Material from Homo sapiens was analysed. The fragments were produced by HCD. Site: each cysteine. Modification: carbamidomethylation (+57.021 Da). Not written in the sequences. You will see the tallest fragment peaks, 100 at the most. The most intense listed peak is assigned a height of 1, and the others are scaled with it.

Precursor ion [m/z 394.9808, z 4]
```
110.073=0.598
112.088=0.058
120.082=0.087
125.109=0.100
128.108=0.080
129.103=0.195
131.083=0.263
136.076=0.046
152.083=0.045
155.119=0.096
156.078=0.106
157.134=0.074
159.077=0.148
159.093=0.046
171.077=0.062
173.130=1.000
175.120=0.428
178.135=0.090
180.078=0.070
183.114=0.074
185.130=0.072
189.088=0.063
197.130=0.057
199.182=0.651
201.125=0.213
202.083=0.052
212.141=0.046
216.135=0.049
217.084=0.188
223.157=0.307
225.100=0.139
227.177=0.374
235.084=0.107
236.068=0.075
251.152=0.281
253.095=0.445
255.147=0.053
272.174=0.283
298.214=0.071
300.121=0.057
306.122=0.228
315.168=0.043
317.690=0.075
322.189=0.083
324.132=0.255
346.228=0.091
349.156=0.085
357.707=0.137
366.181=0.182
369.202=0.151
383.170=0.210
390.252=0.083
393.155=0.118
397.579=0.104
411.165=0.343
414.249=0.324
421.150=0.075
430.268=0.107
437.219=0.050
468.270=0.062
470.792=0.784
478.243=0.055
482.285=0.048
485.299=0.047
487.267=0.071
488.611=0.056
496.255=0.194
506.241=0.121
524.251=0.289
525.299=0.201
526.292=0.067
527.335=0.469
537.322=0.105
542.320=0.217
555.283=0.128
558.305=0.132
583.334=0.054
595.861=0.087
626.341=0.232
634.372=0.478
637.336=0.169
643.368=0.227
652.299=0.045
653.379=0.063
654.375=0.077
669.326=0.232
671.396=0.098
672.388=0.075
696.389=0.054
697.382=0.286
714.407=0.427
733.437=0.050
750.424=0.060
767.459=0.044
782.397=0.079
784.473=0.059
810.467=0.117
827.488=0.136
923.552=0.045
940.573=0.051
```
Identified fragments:
- y1 +R, 175.120
- y2 +P, 272.174
- y4 +GR, 485.299
- y5 +G, 542.320
- y6 +T, 643.368
- y6^2, 322.189
- y7 +A, 714.407
- y7^2, 357.707
- y8 +I, 827.488
- y8^2, 414.249
- y9 +I, 940.573
- y9^2, 470.792
- y10^2 +I, 527.335
- y11^2 +H, 595.861
- y11^3, 397.579
- y14^3 +SAD, 488.611
- b2 +LS, 201.125
- b5 +ADH, 524.251
- b6 +I, 637.336
- b7 +I, 750.424
- b13^2, 653.379
- b14^3 +P, 468.270
- y2-NH3, 255.147
- y5-NH3, 525.299
- y6-NH3, 626.341
- y7-H2O, 696.389
- y7-NH3, 697.382
- y8-NH3, 810.467
- y9-NH3, 923.552
- b2-H2O, 183.114
- b5-H2O, 506.241
- a2, 173.130
- a5, 496.255
- int. SA-CO, 131.083
- int. IA-CO, 157.134
- int. SA, 159.077
- int. IA, 185.130
- int. II-CO, 199.182
- int. HI-CO, 223.157
- int. DH-CO, 225.100
- int. II, 227.177
- int. HI, 251.152
- int. DH, 253.095
- int. IIA, 298.214
- int. ADH, 324.132
- int. DHI, 366.181
- int. SADH, 411.165
- int. ADHI, 437.219
- immonium H, 110.073
- immonium R-NH3, 112.088
Interpretation: LSADHIIIATGGRPR
Reliability: very high
Runners-up: n/a
Modified residues: none | Formula: C68H117N23O20 | Precursor mass error: +6.1 ppm | Explained intensity: 70% | From protein: Thioredoxin reductase 2, mitochondrial (TXNRD2, Q9NNW7) | Residues: 179-193 | Organism: Homo sapiens | Measured neutral mass: 1575.894 Da